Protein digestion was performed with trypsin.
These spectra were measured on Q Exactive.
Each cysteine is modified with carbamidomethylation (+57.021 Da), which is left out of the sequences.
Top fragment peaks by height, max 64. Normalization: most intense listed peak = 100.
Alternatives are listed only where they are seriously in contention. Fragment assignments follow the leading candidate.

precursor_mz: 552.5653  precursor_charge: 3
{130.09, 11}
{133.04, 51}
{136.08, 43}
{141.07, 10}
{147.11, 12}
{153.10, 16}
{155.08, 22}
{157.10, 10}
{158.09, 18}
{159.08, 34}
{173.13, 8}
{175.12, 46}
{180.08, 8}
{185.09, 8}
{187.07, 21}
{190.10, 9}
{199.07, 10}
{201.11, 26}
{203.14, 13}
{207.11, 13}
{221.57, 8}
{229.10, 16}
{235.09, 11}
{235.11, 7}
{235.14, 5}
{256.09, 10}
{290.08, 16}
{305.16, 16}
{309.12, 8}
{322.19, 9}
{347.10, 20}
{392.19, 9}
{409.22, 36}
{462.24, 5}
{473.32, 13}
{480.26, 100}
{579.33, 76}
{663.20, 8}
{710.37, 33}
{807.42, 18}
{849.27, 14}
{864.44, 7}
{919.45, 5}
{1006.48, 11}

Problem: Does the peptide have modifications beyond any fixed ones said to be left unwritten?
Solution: No, there is none to report.

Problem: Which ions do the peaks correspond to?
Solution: {"175.12": "y(1)", "322.19": "y(2)", "409.22": "y(3)", "480.26": "y(4)", "579.33": "y(5)", "710.37": "y(6)", "807.42": "y(7)", "864.44": "y(8)", "187.07": "b(2)", "347.10": "b(3)", "849.27": "b(9)", "158.09": "y(1)-NH3", "305.16": "y(2)-NH3", "392.19": "y(3)-NH3", "462.24": "y(4)-H2O", "159.08": "a(2)", "155.08": "int. GP", "201.11": "int. PM-CO", "207.11": "int. SF-CO", "229.10": "int. PM", "235.11": "int. SF", "290.08": "int. CE", "133.04": "imm C(cam)"}

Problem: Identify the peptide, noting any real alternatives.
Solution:
1) DACEGDSGGPMVASFR (prob. 99%)

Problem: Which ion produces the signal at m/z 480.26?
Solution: The peak at m/z 480.26 is y(4): the last 4 residues (ASFR), charge 1+.